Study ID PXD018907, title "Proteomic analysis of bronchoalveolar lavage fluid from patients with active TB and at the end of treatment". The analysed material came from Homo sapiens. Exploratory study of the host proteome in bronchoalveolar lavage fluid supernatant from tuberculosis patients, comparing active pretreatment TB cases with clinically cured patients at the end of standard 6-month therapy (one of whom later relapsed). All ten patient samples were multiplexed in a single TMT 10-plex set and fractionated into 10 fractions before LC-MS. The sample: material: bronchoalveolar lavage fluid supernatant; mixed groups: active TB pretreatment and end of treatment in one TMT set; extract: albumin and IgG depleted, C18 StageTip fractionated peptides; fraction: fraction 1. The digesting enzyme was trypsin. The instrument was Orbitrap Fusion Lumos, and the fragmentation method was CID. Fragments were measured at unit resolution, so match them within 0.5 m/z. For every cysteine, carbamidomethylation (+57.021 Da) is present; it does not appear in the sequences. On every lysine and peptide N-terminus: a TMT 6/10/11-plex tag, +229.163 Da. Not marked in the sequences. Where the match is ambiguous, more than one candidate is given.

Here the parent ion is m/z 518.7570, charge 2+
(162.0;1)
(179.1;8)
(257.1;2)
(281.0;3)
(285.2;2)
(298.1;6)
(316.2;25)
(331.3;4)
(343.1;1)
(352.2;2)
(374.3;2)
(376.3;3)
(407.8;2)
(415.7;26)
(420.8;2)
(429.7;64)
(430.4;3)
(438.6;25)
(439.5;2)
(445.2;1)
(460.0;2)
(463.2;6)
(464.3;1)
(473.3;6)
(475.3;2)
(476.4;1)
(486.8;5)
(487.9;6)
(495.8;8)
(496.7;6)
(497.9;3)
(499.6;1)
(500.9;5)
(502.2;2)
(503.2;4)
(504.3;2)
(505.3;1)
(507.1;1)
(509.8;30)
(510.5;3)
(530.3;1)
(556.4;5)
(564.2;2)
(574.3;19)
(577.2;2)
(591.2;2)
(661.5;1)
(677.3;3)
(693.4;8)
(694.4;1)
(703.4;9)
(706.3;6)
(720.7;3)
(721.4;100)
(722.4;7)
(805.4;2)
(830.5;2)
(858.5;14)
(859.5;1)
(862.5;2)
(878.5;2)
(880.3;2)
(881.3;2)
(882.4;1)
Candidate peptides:
  GSVTFHC - 98%
Modifications: only the fixed ones; Elemental formula: C42[13C]4H70N11[15N]O13S; Theoretical neutral mass: 1035.5011 Da; Error: -1.6 ppm; Protein: Polymeric immunoglobulin receptor (PIGR, P01833); Location: 251-257; Species: Homo sapiens; Observed mass: 1035.499 Da; Cleavage: one end was not made by the enzyme
Explained peaks:
mz,ion
179.1,y_1
316.2,y_2
463.2,y_3
564.2,y_4
473.3,b_3
574.3,b_4
721.4,b_5
858.5,b_6
429.7,b_6++
298.1,y_2-H2O
556.4,b_4-H2O
703.4,b_5-H2O
693.4,a_5
509.8,parent-H2O++
464.3,y_3 isotope
722.4,b_5 isotope
859.5,b_6 isotope